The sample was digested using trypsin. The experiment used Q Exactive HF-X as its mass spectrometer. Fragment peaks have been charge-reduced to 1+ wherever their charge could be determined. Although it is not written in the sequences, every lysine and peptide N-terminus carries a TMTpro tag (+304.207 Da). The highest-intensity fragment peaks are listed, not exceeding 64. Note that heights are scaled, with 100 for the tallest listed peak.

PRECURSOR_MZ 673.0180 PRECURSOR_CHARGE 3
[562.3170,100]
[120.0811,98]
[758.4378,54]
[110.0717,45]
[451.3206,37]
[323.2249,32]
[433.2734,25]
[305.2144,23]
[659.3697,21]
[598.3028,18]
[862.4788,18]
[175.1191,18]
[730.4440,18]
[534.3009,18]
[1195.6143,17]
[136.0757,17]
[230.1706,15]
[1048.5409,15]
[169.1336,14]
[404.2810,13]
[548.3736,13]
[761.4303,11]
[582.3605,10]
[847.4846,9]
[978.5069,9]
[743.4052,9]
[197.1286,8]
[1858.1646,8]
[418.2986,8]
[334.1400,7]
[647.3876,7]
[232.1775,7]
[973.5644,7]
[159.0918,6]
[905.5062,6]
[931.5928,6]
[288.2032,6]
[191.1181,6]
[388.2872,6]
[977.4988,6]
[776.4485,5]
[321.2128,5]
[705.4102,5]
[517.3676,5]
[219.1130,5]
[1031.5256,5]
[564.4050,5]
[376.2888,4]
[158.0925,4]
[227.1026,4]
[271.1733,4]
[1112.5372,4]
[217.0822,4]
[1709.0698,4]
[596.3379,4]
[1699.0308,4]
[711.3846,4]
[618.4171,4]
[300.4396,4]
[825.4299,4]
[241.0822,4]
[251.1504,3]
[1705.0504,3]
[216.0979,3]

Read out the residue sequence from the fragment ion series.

Neutral mass 2016.032 Da (precursor m/z 673.0180, 3+).

Here is the y series, read from the C-terminus and starting from water plus a proton (19.018):
y1 175.1191: +156.1013 = R
y2 288.2032: +113.0841 = L/I
y4 598.3028: +310.0996 = a gap that could be M(+15.99) + Y
y5 711.3846: +113.0818 = L/I
y6 825.4299: +114.0453 = N
y? 1112.5372: +287.1073 = a gap that could be T + W
The whole peptide (MH+) lies 904.50 above the last y ion, matching an unread stretch

b series read N-terminus first; origin at a proton (1.007):
b1 433.2734: +432.2661 = Q with the terminal +304.21
b2 562.3170: +129.0436 = E
b3 659.3697: +97.0527 = P
b4 758.4378: +99.0681 = V
b5 905.5062: +147.0684 = F

Reading, N- to C-terminus: QEPVF<287.1073>NL<310.0996>LR (unresolved stretches are given as masses). L is written for L/I.

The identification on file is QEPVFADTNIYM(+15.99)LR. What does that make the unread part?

287.1073 = ADT (calculated 287.112)
310.0996 = YM(+15.99) (calculated 310.099)
Its calculated mass is 2016.031 Da, and the precursor gives 2016.032.

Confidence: 99%
Assignments: 175.1191 y1, 288.2032 y2, 598.3028 y4, 711.3846 y5, 825.4299 y6, 1112.5372 y9, 433.2734 b1, 562.3170 b2, 659.3697 b3, 758.4378 b4, 905.5062 b5, 158.0925 y1-NH3, 271.1733 y2-NH3, 534.3009 y4-CH4SO, 647.3876 y5-CH4SO, 761.4303 y6-CH4SO, 862.4788 y7-CH4SO, 1048.5409 y9-CH4SO, 1195.6143 y10-CH4SO, 730.4440 a4, 169.1336 PV-CO internal, 191.1181 FA-CO internal, 197.1286 PV internal, 216.0979 TN internal, 217.0822 DT internal, 219.1130 FA internal, 227.1026 EP internal, 334.1400 FAD internal, 120.0811 F immonium, 136.0757 Y immonium, 305.2144 intact tag